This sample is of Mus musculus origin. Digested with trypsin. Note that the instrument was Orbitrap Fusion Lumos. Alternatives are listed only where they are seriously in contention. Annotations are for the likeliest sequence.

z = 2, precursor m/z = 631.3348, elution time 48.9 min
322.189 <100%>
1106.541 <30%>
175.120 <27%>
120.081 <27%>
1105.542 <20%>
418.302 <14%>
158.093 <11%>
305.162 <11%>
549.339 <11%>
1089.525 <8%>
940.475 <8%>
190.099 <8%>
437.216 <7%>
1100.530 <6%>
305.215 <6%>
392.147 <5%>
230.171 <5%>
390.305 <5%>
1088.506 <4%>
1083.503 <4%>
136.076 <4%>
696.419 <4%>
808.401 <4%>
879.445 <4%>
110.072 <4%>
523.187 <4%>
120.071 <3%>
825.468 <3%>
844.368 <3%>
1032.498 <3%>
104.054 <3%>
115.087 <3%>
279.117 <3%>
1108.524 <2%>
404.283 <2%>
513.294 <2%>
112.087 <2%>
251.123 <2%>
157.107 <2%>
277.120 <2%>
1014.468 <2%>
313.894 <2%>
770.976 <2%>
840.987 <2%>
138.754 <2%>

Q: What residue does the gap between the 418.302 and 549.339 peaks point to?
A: The gap comes to 131.037. The residue that fits is methionine (M), residue mass 131.040.

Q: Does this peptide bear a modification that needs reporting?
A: Yes. On the peptide: a TMTpro tag on the N-terminus.

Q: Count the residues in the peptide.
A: 7 residues in total.

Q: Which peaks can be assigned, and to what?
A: {"immonium M": 104.05, "immonium R-NH3": 112.09, "immonium F": 120.08, "y1-H2O+": 157.11, "y1-NH3+": 158.09, "y1+": 175.12, "internal MF-CO": 251.12, "internal FE": 277.12, "internal MF": 279.12, "y2-NH3+": 305.16, "intact tag": 305.22, "y2+": 322.19, "a1+": 390.31, "internal FED": 392.15, "b1+": 418.30, "y3+": 437.22, "internal MFED": 523.19, "b2+": 549.34, "y6+": 844.37, "b5+": 940.48}

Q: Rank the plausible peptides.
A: (+304.21)-LMFEDFR
Posterior probability: 99%

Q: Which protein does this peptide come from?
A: Prolyl 3-hydroxylase OGFOD1 (Ogfod1, Q3U0K8), residues 118 to 124.

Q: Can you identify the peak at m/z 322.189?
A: The ion at m/z 322.189 is y2+, corresponding to the last 2 residues (FR), charge 1+.